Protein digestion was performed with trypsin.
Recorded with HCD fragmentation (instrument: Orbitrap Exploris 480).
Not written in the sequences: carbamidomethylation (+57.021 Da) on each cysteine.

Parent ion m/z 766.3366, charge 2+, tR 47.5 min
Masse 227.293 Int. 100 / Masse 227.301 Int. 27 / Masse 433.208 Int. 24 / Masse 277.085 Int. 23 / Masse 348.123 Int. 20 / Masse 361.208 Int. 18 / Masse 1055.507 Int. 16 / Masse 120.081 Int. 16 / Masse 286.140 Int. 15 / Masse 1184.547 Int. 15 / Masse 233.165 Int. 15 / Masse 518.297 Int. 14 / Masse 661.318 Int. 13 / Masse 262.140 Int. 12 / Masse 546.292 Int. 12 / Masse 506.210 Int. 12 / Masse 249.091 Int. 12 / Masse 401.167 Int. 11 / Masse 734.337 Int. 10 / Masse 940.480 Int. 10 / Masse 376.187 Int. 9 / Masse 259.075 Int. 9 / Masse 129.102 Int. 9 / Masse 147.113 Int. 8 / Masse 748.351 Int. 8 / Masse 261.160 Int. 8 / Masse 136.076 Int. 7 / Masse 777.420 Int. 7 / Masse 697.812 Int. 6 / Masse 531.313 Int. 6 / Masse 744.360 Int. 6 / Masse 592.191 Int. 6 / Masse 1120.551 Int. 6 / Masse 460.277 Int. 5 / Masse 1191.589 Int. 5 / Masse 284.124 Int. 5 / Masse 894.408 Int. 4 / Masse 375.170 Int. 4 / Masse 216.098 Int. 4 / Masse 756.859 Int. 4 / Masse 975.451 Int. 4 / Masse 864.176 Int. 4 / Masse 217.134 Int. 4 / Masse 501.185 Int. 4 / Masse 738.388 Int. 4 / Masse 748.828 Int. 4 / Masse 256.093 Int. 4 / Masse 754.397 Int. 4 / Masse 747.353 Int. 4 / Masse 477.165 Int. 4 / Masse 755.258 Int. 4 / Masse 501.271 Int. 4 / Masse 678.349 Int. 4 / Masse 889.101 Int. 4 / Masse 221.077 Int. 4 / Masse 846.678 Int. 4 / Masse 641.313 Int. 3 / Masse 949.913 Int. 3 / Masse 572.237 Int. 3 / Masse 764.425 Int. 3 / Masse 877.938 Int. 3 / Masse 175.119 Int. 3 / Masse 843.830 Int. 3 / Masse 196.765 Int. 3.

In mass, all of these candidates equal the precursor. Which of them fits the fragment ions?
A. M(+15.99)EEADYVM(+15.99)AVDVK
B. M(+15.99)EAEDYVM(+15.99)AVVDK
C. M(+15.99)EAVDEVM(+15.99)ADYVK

The answer is B, M(+15.99)EAEDYVM(+15.99)AVVDK. Per candidate, the matched b and y ions number 12 for A, 15 for B and 4 for C.

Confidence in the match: firm, 99%
Assignments: 129.102 y1-H2O, 136.076 imm Y, 147.113 y1, 249.091 a2, 259.075 b2-H2O, 262.140 y2, 277.085 b2, 284.124 b3-CH4SO, 348.123 b3, 361.208 y3, 460.277 y4, 477.165 b4, 531.313 y5, 592.191 b5, 661.318 y6-NH3, 678.349 y6, 734.337 precursor-CH4SO++, 755.258 b6, 777.420 y7, 940.480 y8, 1055.507 y9, 1120.551 y10-CH4SO, 1184.547 y10, 1191.589 y11-CH4SO